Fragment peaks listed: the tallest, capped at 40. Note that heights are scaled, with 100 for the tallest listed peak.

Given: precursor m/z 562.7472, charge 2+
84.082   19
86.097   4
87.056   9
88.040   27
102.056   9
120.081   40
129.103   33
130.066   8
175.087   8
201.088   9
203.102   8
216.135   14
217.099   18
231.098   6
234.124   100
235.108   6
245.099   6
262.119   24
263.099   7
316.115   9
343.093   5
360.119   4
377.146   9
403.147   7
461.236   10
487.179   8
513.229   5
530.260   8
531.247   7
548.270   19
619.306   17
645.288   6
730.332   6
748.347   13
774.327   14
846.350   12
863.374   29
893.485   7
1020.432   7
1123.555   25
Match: NFDEASKNEA
Confidence: very strong
Chemical formula: C46H69N13O20; Intensity explained: 69%; Cleavages seen: 5 of 9; Observed mass: 1123.480 Da; Order not fixed by the main ion series: N1-F2, K7-A10
Assigned peaks:
234.124 → a_2
120.081 → immonium F
863.374 → y_8
88.040 → immonium D
262.119 → b_2
84.082 → immonium K-NH3
548.270 → y_5
619.306 → y_6
216.135 → internal SK
748.347 → y_7
846.350 → y_8-NH3
461.236 → y_4
102.056 → immonium E
87.056 → a_1
377.146 → b_3
201.088 → y_2-H2O
316.115 → y_3-NH3
530.260 → y_5-H2O
531.247 → y_5-NH3
403.147 → internal DEAS
730.332 → y_7-H2O
360.119 → b_3-NH3

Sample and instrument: This one is from Homo sapiens. The sample: extract: MHC class I immunoprecipitated peptides. Protease: none. The mass spectrometer used for acquisition was orbitrap.